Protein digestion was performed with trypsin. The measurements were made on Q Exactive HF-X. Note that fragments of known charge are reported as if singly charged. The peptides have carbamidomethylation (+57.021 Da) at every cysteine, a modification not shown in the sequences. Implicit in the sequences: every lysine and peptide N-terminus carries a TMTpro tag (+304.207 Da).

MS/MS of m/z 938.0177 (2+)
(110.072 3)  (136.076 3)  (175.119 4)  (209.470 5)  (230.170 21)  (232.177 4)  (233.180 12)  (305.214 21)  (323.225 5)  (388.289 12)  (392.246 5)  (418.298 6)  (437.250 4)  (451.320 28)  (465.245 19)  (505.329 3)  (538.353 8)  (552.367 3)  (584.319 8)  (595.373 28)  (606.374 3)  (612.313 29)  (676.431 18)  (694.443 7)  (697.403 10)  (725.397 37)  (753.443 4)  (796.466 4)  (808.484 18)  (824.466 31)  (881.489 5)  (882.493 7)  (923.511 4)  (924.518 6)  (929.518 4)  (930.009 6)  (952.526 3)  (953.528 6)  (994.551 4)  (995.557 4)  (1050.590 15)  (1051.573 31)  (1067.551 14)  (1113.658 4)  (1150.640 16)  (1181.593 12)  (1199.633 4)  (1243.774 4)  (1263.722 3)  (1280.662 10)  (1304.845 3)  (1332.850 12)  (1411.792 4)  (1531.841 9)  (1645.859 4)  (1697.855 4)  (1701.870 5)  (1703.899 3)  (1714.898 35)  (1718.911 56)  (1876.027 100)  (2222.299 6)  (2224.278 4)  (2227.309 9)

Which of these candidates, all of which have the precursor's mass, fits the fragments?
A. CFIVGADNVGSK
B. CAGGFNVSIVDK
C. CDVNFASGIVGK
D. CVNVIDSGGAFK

Option A. In terms of matched b and y ions, the counts are 19 for A, 2 for B, 2 for C and 2 for D.

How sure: confident, 99%
Marked peaks: {"tag ion": 305.214, "a1": 437.250, "y1": 451.320, "b1": 465.245, "y2": 538.353, "a2": 584.319, "y3": 595.373, "b2": 612.313, "y4-18": 676.431, "y4": 694.443, "a3": 697.403, "b3": 725.397, "a4": 796.466, "y5": 808.484, "b4": 824.466, "b5": 881.489, "y6": 923.511, "b6": 952.526, "y7": 994.551, "y7 iso1": 995.557, "y8": 1051.573, "b7": 1067.551, "y9": 1150.640, "b8": 1181.593, "y10": 1263.722, "b9": 1280.662}